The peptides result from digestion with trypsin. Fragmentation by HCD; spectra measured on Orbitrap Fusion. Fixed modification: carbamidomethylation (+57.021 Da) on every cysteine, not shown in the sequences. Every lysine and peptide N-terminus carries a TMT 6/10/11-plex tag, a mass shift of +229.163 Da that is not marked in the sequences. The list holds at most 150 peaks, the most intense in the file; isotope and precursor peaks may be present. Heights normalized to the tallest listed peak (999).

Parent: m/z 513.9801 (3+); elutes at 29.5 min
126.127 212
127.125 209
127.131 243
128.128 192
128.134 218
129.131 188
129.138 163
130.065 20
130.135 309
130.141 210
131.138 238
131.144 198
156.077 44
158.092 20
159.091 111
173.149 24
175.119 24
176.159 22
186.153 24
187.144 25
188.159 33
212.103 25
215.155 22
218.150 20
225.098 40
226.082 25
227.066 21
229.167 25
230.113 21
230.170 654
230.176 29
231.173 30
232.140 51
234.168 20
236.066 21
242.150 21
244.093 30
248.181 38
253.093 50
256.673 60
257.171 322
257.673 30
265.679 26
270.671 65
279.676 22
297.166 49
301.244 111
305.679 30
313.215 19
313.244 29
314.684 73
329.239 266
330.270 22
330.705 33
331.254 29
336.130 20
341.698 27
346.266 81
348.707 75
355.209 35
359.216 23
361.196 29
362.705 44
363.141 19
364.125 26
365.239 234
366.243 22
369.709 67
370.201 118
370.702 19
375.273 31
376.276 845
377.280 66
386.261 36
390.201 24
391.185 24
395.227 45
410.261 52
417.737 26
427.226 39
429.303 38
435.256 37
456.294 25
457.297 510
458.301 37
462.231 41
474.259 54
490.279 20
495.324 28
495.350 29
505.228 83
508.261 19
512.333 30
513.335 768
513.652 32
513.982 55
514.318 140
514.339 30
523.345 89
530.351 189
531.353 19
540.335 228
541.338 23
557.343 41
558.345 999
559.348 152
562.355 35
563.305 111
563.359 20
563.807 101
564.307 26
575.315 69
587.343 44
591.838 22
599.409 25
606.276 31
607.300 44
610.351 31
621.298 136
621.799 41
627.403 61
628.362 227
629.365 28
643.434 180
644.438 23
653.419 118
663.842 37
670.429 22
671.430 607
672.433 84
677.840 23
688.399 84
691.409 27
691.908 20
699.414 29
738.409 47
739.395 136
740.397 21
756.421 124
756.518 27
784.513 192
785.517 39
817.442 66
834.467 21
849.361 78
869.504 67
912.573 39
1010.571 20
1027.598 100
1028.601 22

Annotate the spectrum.
ion	m/z
reporter ion	126.127
reporter ion	127.125
reporter ion	127.131
reporter ion	128.128
reporter ion	128.134
reporter ion	129.131
reporter ion	129.138
reporter ion	130.135
reporter ion	130.141
reporter ion	131.138
reporter ion	131.144
internal QT-H2O	212.103
internal DH-CO	225.098
internal QT	230.113
cleaved tag	230.170
cleaved tag 13C	231.173
internal LQ	242.150
internal QD	244.093
internal DH	253.093
y2++	257.171
y2++ 13C	257.673
a1	301.244
y3-H2O++	305.679
y3++	314.684
b1	329.239
y4-H2O++	369.709
y4-NH3++	370.201
y4-NH3++ 13C	370.702
y1	376.276
y1 13C	377.280
a2	429.303
y5++	435.256
b2	457.297
b2 13C	458.301
y2-H2O	495.324
precursor+++	513.982
a3	530.351
a3 13C	531.353
b3-H2O	540.335
b3-H2O 13C	541.338
b3	558.345
b3 13C	559.348
y3-H2O	610.351
y3	628.362
y3 13C	629.365
a4	643.434
a4 13C	644.438
b4-H2O	653.419
b4	671.430
b4 13C	672.433
y4-H2O	738.409
y4-NH3	739.395
y4-NH3 13C	740.397
y4	756.421
a5	756.518
b5	784.513
b5 13C	785.517
y5	869.504
b6	912.573
b7-NH3	1010.571
b7	1027.598
b7 13C	1028.601

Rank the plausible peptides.
VQTLLQDHK
ID confidence: very high, 99%